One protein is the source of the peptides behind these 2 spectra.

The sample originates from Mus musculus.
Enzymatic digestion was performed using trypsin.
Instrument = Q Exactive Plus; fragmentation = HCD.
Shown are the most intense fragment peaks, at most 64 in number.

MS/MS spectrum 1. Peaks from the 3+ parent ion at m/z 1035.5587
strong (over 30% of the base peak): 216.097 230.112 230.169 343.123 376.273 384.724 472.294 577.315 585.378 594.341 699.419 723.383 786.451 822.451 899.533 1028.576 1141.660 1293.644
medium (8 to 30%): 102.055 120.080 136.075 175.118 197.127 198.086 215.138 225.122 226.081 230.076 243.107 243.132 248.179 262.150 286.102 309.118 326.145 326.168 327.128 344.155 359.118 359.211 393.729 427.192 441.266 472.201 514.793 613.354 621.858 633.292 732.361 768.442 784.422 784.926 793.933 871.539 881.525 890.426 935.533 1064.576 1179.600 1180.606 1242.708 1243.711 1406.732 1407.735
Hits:
  (+229.16)-ELLNSIELTQNTLINDELVEW(+31.99)K(+229.16) (0.90)
Annotation: E immonium = 102.06 | internal-LT-18 = 197.13 | internal-NT-18 = 198.09 | internal-LT = 215.14 | internal-NT = 216.10 | internal-IE-18 = 225.12 | internal-ND = 230.08 | internal-TQ = 230.11 | intact tag = 230.17 | internal-QN = 243.11 | internal-IE = 243.13 | internal-TQN-18 = 326.15 | internal-TQN = 344.16 | internal-NDE = 359.12 | b1 = 359.21 | y1 = 376.27 | internal-INDE = 472.20 | b2 = 472.29 | y2-17 = 577.32 | b3 = 585.38 | y2 = 594.34 | b4 = 699.42 | y3 = 723.38 | b5-18 = 768.44 | b5 = 786.45 | y4 = 822.45 | a6 = 871.54 | b6-18 = 881.53 | b6 = 899.53 | y5 = 935.53 | b7 = 1028.58 | y6 = 1064.58 | b8 = 1141.66 | y7 = 1179.60 | y7 13C = 1180.61 | b9 = 1242.71 | b9 13C = 1243.71 | y8 = 1293.64 | y9 = 1406.73

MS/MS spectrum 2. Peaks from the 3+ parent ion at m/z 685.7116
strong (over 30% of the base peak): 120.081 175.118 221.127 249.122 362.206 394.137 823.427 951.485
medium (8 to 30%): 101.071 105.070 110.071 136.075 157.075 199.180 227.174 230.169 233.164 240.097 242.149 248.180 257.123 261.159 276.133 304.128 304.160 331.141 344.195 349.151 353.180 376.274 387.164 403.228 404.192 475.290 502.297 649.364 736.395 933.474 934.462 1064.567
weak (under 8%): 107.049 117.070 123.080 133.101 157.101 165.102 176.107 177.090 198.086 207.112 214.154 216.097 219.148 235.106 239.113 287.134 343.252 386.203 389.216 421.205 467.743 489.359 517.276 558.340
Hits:
  TFLLFQQLIQSSFVVER (0.99)
Annotation: Q immonium = 101.07 | F immonium = 120.08 | y1 = 175.12 | internal-QS-18 = 198.09 | internal-LL-28 = 199.18 | internal-SF-28 = 207.11 | internal-QL-28 = 214.15 | internal-QS = 216.10 | a2 = 221.13 | internal-LL = 227.17 | internal-FL-28 = 233.16 | internal-SF = 235.11 | internal-QL = 242.15 | b2 = 249.12 | internal-QQ = 257.12 | internal-FL = 261.16 | internal-FQ = 276.13 | y2-17 = 287.13 | y2 = 304.16 | b3-18 = 344.20 | b3 = 362.21 | y3-17 = 386.20 | internal-LFQ = 389.22 | y3 = 403.23 | internal-FQQ = 404.19 | internal-SSFV = 421.21 | b4 = 475.29 | y4 = 502.30 | internal-LFQQ = 517.28 | y5 = 649.36 | y6 = 736.40 | y7 = 823.43 | y8-18 = 933.47 | y8-17 = 934.46 | y8 = 951.49 | y9 = 1064.57

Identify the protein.
Signal transducer and activator of transcription 1 (Stat1, P42225).

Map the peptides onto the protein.
ELLNSIELTQNTLINDELVEWK (219-240), TFLLFQQLIQSSFVVER (305-321).

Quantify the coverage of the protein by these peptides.
In residues: 39 of 749, or 5%.